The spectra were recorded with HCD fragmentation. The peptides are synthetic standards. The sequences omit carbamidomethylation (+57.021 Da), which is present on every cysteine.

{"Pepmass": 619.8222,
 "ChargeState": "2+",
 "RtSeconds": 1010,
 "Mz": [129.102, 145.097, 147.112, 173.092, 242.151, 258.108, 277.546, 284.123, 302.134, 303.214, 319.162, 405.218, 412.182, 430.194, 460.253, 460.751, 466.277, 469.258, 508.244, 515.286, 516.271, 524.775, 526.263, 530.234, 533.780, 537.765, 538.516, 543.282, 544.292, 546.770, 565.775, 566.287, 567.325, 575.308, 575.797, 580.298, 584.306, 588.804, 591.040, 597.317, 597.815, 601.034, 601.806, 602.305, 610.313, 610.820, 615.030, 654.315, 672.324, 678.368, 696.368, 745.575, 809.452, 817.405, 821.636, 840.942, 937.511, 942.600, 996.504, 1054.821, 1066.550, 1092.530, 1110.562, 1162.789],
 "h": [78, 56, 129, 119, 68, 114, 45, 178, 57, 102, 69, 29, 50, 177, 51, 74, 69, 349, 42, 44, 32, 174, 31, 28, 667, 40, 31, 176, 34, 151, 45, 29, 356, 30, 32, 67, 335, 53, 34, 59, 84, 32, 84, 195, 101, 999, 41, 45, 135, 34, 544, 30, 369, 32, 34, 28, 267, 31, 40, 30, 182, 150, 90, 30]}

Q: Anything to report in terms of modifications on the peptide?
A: No, nothing to report.

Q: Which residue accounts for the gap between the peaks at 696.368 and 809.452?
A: Observed 113.084, residue mass 113.084, matched to leucine or isoleucine (L/I).

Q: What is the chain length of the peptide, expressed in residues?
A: The peptide has 10 residues.

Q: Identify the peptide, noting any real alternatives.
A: {"ATEQLETYRK": "99%"}

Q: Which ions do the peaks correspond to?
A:
mz,ion
610.82,p-H2O++
533.78,y(8)++
696.37,y(5)
809.45,y(6)
567.33,y(4)
469.26,y(7)++
584.31,y(9)++
937.51,y(7)
1066.55,y(8)
284.12,b(3)-H2O
430.19,b(4)
543.28,b(5)
524.78,y(8)-H2O++
546.77,b(9)++
1092.53,b(9)
672.32,b(6)
147.11,y(1)
173.09,b(2)
258.11,internal-EQ
303.21,y(2)
129.10,y(1)-H2O
460.75,y(7)-NH3++
466.28,y(3)
242.15,internal-QL
302.13,b(3)
145.10,a(2)
460.25,y(7)-H2O++
412.18,b(4)-H2O
654.32,b(6)-H2O
515.29,a(5)
537.77,b(9)-H2O++

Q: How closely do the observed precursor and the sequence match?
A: Against the calculated m/z of 619.8224, the error is -0.3 ppm.